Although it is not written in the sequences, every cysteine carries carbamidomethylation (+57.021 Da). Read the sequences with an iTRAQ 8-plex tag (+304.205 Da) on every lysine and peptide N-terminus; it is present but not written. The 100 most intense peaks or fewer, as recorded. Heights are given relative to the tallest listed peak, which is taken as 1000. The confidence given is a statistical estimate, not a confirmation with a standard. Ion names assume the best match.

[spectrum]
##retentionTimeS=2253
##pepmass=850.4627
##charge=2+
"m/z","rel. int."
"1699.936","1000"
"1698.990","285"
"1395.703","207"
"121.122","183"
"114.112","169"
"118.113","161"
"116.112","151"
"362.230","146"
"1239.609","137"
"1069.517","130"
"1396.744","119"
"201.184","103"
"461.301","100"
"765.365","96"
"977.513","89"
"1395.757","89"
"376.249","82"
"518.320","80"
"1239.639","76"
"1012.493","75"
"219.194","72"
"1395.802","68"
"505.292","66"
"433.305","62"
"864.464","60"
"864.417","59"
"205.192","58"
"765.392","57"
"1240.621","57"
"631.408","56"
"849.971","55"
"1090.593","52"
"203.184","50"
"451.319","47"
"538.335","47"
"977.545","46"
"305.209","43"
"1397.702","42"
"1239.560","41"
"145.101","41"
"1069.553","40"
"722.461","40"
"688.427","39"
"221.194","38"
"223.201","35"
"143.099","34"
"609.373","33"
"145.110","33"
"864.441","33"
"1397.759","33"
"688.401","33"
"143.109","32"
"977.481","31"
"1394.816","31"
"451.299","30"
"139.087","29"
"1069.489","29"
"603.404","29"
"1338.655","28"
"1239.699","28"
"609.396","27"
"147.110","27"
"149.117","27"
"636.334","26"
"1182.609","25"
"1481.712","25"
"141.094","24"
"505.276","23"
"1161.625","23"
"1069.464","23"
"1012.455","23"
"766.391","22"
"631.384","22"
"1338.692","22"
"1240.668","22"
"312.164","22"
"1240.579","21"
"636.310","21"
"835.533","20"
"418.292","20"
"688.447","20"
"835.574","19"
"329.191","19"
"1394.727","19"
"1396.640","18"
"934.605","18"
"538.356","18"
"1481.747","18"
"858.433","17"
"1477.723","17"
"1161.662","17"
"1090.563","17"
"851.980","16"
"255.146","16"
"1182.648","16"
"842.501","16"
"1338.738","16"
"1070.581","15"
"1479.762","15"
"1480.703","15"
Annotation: 114.112 (reporter) | 116.112 (reporter) | 118.113 (reporter) | 121.122 (reporter) | 255.146 (y2-17) | 305.209 (tag ion) | 312.164 (y3-17) | 329.191 (y3) | 362.230 (b1) | 433.305 (a2) | 461.301 (b2) | 518.320 (b3) | 603.404 (a4) | 631.408 (b4) | 688.427 (b5) | 842.501 (b7) | 858.433 (y8) | 1012.493 (y10) | 1069.517 (y11) | 1070.581 (b9) | 1182.609 (y12) | 1239.639 (y13) | 1240.668 (b11) | 1338.692 (y14)
Top candidate: GVGLGPGPMGLMGPR
How sure: 0.99
Formula: C67[13C]7H126N21[15N]O19S2
Error: -6.3 ppm
Bond coverage: 9 of 14
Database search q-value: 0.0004
Protein match: Fibrillar collagen NC1 domain-containing protein (COL1A2, A0ABI7WFR3)
Location: 86-100
Protein's organism: Felis catus
Neutral mass: 1698.911 Da
Order not fixed by the main ion series: P6-G7, P8-M9, G10-L11, G13-R15

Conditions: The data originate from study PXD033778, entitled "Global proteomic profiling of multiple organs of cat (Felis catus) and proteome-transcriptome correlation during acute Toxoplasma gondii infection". Taxon: Felis catus. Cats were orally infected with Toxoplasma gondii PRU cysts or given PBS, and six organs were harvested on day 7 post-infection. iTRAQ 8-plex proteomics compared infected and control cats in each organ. Experimental condition: time: 7 days post-infection. Digestion enzyme: trypsin. Instrument | TripleTOF 5600.